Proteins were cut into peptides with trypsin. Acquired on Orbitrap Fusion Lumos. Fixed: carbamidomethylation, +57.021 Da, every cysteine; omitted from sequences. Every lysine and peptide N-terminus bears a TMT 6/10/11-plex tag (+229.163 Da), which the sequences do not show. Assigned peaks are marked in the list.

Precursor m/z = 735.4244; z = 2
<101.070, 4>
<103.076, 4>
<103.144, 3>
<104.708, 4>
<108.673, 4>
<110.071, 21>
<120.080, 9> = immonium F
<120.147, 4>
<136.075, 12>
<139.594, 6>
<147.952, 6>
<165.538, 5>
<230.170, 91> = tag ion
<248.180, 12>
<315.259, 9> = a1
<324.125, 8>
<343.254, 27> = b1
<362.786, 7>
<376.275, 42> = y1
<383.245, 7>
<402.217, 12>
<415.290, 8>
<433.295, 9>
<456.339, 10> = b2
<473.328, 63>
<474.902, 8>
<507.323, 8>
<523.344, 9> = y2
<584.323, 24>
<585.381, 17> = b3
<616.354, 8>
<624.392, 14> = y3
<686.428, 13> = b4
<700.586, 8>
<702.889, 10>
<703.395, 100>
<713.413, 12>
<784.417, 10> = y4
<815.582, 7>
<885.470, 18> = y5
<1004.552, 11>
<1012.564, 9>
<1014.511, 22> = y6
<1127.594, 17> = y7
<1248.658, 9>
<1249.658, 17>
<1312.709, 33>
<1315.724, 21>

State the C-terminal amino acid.
Lysine, symbol K.

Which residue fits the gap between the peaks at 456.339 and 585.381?
The difference is 129.042, which corresponds to glutamate (E), residue mass 129.043.

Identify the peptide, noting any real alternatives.
LLETCTFK
Assignment confidence: 99%

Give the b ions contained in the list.
b1, b2, b3 and b4.